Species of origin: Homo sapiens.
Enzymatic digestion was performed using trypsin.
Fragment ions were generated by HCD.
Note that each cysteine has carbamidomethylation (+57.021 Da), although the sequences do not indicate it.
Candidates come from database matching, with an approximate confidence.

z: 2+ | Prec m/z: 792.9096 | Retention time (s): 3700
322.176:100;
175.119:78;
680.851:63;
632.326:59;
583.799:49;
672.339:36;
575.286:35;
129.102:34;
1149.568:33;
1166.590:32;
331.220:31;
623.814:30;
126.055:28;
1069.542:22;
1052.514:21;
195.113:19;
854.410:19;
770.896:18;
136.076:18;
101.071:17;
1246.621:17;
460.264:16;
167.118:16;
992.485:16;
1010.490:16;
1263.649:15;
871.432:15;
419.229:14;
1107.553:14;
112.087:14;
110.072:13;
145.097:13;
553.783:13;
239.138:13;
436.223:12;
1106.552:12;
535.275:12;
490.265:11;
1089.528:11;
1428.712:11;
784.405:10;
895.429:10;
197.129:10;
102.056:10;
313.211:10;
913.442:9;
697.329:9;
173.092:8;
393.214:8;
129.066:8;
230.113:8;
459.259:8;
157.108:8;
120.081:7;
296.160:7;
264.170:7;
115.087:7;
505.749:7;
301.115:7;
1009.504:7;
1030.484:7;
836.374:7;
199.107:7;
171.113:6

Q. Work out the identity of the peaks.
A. 175.119 (y1) | 331.220 (y2) | 460.264 (y3) | 871.432 (y7) | 436.223 (y7 2+) | 1069.542 (y9) | 535.275 (y9 2+) | 1166.590 (y10) | 583.799 (y10 2+) | 1263.649 (y11) | 632.326 (y11 2+) | 680.851 (y12 2+) | 322.176 (b3) | 419.229 (b4) | 157.108 (y1-H2O) | 313.211 (y2-H2O) | 854.410 (y7-NH3) | 1052.514 (y9-NH3) | 1149.568 (y10-NH3) | 575.286 (y10-NH3 2+) | 1246.621 (y11-NH3) | 623.814 (y11-NH3 2+) | 672.339 (y12-NH3 2+) | 1107.553 (b11-H2O) | 197.129 (a2) | 784.405 (precursor-NH3 2+) | 167.118 (int PP-CO) | 171.113 (int PT-CO) | 195.113 (int PP) | 199.107 (int PT) | 296.160 (int PPT) | 393.214 (int PPPT) | 490.265 (int PPPPT) | 697.329 (int PANEER) | 101.071 (Imm-Q) | 102.056 (Imm-E) | 112.087 (Imm-R-NH3)

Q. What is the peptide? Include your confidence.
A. [-17.0265]-QLPPPPTPANEERR (99%)

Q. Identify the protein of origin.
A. Actin nucleation-promoting factor WAS (WAS, P42768), residues 158 to 171.

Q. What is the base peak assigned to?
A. The peak at m/z 322.176 is b3: the first 3 residues (QLP), charge 1+.